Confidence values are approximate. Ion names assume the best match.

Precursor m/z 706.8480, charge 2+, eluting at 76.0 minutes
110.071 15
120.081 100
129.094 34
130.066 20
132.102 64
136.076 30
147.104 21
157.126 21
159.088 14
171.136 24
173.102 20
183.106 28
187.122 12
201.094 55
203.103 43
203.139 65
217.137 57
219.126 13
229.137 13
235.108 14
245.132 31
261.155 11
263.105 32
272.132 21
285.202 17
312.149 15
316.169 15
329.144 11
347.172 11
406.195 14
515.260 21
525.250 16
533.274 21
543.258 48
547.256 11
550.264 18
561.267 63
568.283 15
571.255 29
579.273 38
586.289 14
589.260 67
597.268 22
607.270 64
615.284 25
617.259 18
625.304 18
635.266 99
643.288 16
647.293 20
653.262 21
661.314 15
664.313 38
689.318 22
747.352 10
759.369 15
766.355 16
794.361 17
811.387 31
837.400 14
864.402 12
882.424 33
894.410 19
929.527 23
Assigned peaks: 132.102 y1 +L | 203.139 y2 +A | 245.132 b2 +ML | 316.169 b3 +A | 664.313 b6 +SNF | 811.387 b7 +F | 882.424 b8 +A | 647.293 b6-NH3 | 794.361 b7-NH3 | 864.402 b8-H2O | 217.137 a2 | 329.144 internal-QAE | 347.172 internal-FAQ | 120.081 immonium F
Proposed peptide: MLASNFFAQAEAL - 99%
Modifications: none | Chemical formula: C64H97N15O19S | Theoretical neutral mass: 1411.6806 Da | Cleavages seen: 7 of 12 | Measured neutral mass: 1411.681 Da | Termini: one end was not made by the enzyme

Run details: The proteins had been digested by trypsin.